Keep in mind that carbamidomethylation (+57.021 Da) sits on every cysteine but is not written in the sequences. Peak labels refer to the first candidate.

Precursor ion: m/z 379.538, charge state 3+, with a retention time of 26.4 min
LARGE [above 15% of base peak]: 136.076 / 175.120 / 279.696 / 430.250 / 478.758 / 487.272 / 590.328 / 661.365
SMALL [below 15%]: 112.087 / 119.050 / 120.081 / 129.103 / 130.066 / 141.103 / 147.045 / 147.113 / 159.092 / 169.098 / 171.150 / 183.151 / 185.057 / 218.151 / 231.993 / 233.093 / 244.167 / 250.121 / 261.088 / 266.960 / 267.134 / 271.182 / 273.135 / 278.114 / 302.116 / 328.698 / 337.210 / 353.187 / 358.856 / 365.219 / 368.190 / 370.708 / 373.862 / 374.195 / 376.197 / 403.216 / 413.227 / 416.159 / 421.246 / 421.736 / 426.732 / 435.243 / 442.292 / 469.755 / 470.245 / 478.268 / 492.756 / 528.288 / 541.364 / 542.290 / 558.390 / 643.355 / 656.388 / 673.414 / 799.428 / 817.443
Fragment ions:
ion	m/z
y1 +R	175.120
y4 +VKR	558.390
y4++	279.696
y5 +D	673.414
y5++	337.210
y6++ +W	430.250
y7++ +N	487.272
b2 +YN	278.114
y3-NH3	442.292
y4-NH3	541.364
y4-NH3++	271.182
y5-NH3	656.388
y5-NH3++	328.698
y6-H2O++	421.246
y6-NH3++	421.736
y7-H2O++	478.268
y7-NH3++	478.758
b2-NH3	261.088
a2	250.121
precursor-NH3+++	373.862
int WD	302.116
int NWD	416.159
R-NH3 immonium	112.087
Y immonium	136.076
W immonium	159.092
Possible identities:
1. YNWDVKRR - 99%
Formula: C51H77N17O13
Calculated monoisotopic mass: 1135.5887 Da
Cleavages seen: 5 of 7
Protein: Prefoldin subunit 3 (VBP1, P61758)
Location: 180-187
Neutral mass: 1135.592 Da

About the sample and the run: Source species: Homo sapiens. Fragmented using HCD.